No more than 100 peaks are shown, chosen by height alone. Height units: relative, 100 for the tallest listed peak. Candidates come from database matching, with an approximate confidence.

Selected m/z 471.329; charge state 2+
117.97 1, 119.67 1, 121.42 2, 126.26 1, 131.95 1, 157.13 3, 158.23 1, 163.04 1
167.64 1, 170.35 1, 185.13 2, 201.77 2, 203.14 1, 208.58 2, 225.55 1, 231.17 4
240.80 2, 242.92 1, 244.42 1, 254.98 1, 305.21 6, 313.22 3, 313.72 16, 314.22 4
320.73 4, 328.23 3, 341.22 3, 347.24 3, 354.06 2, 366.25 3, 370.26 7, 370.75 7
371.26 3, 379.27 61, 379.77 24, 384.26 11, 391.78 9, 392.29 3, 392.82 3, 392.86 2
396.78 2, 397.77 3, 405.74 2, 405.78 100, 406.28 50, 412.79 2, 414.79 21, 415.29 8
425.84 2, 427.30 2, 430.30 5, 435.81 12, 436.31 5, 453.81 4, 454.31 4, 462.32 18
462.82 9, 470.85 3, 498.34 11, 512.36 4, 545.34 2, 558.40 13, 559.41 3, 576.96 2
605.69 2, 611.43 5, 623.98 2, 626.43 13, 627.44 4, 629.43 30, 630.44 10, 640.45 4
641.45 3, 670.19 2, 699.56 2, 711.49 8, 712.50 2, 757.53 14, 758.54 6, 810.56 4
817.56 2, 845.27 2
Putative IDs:
  ALKAKKAVL: 99%
PTMs: none | Elemental formula: C44H84N12O10 | Share of listed intensity explained: 71% | Bonds covered: 8 of 8 | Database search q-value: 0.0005 | Protein: Large ribosomal subunit protein uL23 (RPL23A, P62750) | Position in protein: 21-29 | Taxon: Homo sapiens | Precursor neutral mass: 940.643 Da | Order taken from the database: none
Peak assignments:
mz,ion
231.17,y2
430.30,y4
558.40,y5
629.43,y6
757.53,y7
379.27,y7^2
435.81,y8^2
185.13,b2
313.22,b3
384.26,b4
512.36,b5
640.45,b6
320.73,b6^2
711.49,b7
810.56,b8
405.78,b8^2
370.75,y7-17^2
427.30,y8-17^2
366.25,b4-18
347.24,b7-18^2
396.78,b8-18^2
157.13,a2
462.32,prec-18^2
328.23,int KAK
371.26,y7-17^2 13C
379.77,y7^2 13C
406.28,b8^2 13C
436.31,y8^2 13C
462.82,prec-18^2 13C
630.44,y6 13C
641.45,b6 13C
712.50,b7 13C
758.54,y7 13C

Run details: Source species: Homo sapiens. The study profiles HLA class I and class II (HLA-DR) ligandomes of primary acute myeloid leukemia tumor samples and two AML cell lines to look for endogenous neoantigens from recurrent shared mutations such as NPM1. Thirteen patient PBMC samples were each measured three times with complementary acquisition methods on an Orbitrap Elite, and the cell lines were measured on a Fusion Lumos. Conditions of this sample: material: peripheral blood mononuclear cells; clinical group: acute myeloid leukemia; extract: HLA-bound peptides (immunoprecipitation). The peptides went into the measurement without being digested by a protease. Method used for fragmentation: CID.